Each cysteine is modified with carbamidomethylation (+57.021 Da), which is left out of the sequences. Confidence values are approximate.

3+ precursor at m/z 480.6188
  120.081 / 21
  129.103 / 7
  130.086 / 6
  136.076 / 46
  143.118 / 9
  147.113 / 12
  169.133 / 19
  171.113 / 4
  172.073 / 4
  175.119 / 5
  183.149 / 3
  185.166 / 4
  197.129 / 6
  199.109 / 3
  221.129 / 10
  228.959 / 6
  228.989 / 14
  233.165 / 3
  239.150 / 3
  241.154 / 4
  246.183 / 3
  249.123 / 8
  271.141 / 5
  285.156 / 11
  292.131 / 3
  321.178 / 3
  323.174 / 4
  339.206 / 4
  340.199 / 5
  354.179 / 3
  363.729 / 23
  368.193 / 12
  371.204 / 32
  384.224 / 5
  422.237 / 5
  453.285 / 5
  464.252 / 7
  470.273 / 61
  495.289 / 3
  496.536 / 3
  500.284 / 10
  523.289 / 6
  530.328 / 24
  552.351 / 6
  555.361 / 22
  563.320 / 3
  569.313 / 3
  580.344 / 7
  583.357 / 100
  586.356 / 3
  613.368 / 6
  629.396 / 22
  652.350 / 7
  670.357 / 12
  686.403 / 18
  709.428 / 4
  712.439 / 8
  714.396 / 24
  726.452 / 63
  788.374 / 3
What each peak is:
  120.081 b2-NH3 2+
  129.103 y1-H2O
  130.086 y1-NH3
  147.113 y1
  169.133 internal PV-CO
  172.073 internal GN
  197.129 internal PV
  239.150 b2-NH3
  246.183 y2
  271.141 internal VGN
  285.156 internal GNL
  354.179 b3-NH3
  363.729 y7 2+
  368.193 internal PVGN
  371.204 b3
  384.224 internal VGNL
  470.273 b4
  530.328 y5
  555.361 a5
  580.344 internal PVGNLV
  583.357 b5
  629.396 y6
  686.403 a6
  709.428 y7-NH3
  714.396 b6
  726.452 y7
Likeliest peptide: RVDVLMPVGNLVK
Match confidence: firm
Alternatives: n/a
Mods: none
Share of listed intensity explained: 69%
Bond coverage: 8 of 12
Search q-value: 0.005
Measured neutral mass: 1438.835 Da
Order taken from the database: R1-D3, G9-L11

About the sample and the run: Conditions of this sample: organism: Metallosphaera javensis; material: whole cells; treatment: none (host monoculture). The proteins underwent trypsin digestion. Instrument used: Orbitrap Exploris 480. Fragmentation used: HCD.